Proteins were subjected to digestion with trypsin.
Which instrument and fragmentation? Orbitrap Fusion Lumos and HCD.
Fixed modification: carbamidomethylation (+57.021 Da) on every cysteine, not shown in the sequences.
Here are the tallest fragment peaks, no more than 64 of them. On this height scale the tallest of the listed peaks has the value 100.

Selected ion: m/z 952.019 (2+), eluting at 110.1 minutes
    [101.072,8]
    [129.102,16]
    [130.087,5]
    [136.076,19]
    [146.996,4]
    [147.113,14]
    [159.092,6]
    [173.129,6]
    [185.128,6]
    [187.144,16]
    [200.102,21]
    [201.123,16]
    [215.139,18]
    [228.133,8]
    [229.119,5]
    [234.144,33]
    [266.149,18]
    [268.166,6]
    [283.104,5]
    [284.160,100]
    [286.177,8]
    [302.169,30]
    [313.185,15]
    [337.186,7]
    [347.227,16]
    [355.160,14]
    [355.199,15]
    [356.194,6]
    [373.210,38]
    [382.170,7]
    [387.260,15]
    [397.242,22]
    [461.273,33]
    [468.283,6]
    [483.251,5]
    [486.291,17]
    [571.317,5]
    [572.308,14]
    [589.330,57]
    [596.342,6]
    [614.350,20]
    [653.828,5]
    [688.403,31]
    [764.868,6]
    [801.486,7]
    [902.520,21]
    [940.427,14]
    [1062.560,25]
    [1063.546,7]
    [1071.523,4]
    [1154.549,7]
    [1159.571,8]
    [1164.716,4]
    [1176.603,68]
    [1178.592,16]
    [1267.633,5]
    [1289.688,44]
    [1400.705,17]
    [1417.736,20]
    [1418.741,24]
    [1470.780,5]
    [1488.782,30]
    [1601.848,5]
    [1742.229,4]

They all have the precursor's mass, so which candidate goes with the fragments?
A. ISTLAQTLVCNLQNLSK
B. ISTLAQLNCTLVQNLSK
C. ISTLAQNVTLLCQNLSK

B
Matching b and y ions: 13 for A, 18 for B and 13 for C.

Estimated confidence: firm
Peak assignments:
- y1, 147.113
- y2, 234.144
- y3, 347.227
- y4, 461.273
- y5, 589.330
- y6, 688.403
- y7, 801.486
- y8, 902.520
- y9, 1062.560
- y10, 1176.603
- y11, 1289.688
- y12, 1417.736
- y13, 1488.782
- y14, 1601.848
- b2, 201.123
- b3, 302.169
- b5, 486.291
- b6, 614.350
- y1-H2O, 129.102
- y1-NH3, 130.087
- y5-H2O, 571.317
- y5-NH3, 572.308
- y10-NH3, 1159.571
- y12-NH3, 1400.705
- y13-H2O, 1470.780
- b3-H2O, 284.160
- b4-H2O, 397.242
- b5-H2O, 468.283
- b6-H2O, 596.342
- a2, 173.129
- internal-LA, 185.128
- internal-TL-CO, 187.144
- internal-AQ, 200.102
- internal-TL, 215.139
- internal-LN, 228.133
- internal-TLA-H2O, 268.166
- internal-TLA, 286.177
- internal-LAQ, 313.185
- internal-QLN, 356.194
- internal-STLA, 373.210
- immonium Q, 101.072
- y12 13C, 1418.741